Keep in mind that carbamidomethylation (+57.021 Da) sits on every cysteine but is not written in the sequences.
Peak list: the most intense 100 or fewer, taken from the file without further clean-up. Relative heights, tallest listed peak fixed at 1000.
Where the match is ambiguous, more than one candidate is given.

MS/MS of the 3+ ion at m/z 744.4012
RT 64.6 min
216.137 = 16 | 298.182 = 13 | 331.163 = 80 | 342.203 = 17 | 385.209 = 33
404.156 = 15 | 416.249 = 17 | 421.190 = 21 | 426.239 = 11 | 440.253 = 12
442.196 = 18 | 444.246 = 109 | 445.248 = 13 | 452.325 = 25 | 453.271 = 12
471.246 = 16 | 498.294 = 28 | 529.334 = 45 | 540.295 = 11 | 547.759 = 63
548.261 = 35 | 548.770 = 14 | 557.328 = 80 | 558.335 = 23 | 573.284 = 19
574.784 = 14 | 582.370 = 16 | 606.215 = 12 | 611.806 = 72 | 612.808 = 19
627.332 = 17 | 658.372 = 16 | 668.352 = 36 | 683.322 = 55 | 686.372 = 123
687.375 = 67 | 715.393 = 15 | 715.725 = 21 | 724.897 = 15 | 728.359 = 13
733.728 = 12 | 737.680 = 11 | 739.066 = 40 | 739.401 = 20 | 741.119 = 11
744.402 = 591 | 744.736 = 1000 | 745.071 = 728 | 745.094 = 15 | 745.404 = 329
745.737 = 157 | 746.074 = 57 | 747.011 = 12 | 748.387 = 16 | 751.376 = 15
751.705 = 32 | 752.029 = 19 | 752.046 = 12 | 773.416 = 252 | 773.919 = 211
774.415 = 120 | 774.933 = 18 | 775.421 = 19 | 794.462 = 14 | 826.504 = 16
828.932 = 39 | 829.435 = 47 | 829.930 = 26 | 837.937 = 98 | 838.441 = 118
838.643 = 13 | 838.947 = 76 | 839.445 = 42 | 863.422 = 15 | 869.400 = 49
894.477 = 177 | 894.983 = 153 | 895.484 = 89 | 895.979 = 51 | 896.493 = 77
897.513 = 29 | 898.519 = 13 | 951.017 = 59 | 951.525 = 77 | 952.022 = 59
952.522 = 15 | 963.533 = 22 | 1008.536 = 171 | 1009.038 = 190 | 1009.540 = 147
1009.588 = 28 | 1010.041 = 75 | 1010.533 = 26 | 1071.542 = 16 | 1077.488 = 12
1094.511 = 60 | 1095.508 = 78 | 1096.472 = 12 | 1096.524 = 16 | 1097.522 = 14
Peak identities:
p^3 iso1 744.736
p^3 iso2 745.071
p^3 744.402
p^3 iso3 745.404
y_12^2 773.416
y_12^2 iso1 773.919
y_16^2 iso1 1009.038
y_14^2 894.477
y_16^2 1008.536
y_14^2 iso1 894.983
y_16^2 iso2 1009.540
b_6 686.372
y_12^2 iso2 774.415
y_13^2 iso1 838.441
b_4 444.246
y_13^2 837.937
y_14^2 iso2 895.484
b_3 331.163
b_5 557.328
y_8 iso1 1095.508
y_15^2 iso1 951.525
y_13^2 iso2 838.947
y_16^2 iso3 1010.041
y_9^2 611.806
b_6 iso1 687.375
y_8^2 547.759
y_8 1094.511
y_15^2 iso2 952.022
y_15^2 951.017
y_5 683.322
y_14^2 iso3 895.979
y_6 869.400
y_13-NH3^2 829.435
a_5 529.334
y_13^2 iso3 839.445
y_13-H2O^2 828.932
y_10^2 668.352
y_8^2 iso1 548.261
b_15-NH3^2 897.513
b_9 1009.588
y_13-NH3^2 iso1 829.930
internal PLLK 452.325
b_5 iso1 558.335
y_3 421.190
y_17^3 iso1 715.725
b_13^2 774.933
a_4 416.249
internal DII 342.203
internal DIIE 471.246
b_2 216.137
y_11^2 724.897
y_15^2 iso3 952.522
y_3-NH3 404.156
y_17^3 715.393
b_4 iso1 445.248
b_8-NH3^2 440.253
internal IIEP 453.271
y_8-NH3 1077.488
b_4-H2O 426.239
b_5-NH3 540.295
Top hit: SKDIIEPLLKPQWYVNCK
Conf.: confident
Molecular formula: C103H163N25O28S
Calculated mass: 2230.1820 Da
Backbone bonds with an ion: 13 of 17
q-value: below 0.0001

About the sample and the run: Material from Adineta vaga was analysed. Sample details: material: whole animal soluble protein extract. The sample was digested using trypsin. Acquired on timsTOF Pro.